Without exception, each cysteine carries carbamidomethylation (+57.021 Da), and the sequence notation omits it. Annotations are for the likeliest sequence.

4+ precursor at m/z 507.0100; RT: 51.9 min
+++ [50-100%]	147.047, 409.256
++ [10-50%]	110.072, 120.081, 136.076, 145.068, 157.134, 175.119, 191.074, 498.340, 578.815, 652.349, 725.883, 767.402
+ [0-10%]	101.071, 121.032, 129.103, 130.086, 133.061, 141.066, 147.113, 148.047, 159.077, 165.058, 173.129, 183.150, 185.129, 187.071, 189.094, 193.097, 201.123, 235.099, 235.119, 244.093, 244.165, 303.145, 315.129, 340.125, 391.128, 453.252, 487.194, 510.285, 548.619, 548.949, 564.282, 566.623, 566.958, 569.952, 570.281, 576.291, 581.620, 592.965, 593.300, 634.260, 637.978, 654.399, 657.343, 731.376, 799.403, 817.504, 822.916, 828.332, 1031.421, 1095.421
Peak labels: 101.071 immonium Q; 110.072 immonium H; 120.081 immonium F; 136.076 immonium Y; 157.134 a2; 159.077 internal AD-CO; 175.119 y1; 185.129 b2; 187.071 internal AD; 244.093 internal DQ; 315.129 internal ADQ; 340.125 internal HSD; 391.128 internal DQM(ox); 409.256 y6++; 487.194 internal FHSD; 498.340 y4; 510.285 y8++; 578.815 y9++; 637.978 y15+++; 652.349 y10++; 725.883 y11++; 767.402 y12-CH4SO++; 799.403 y12++; 817.504 y6
Peptide matches:
* IADQM(ox)FFHSDYRPLIR - 99%
Formula: C92H137N25O25S; Monoisotopic mass: 2023.9938 Da; Mass error: +8.4 ppm; Source protein: PH-interacting protein (PHIP, Q8WWQ0); Protein positions: 552-567; Protein's organism: Homo sapiens; Precursor neutral mass: 2024.011 Da

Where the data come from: The sample was taken from Homo sapiens. Recorded for this sample: strain: HEK293; material: cells; fraction: 02. Digestion protease: trypsin. MS/MS fragmentation: HCD.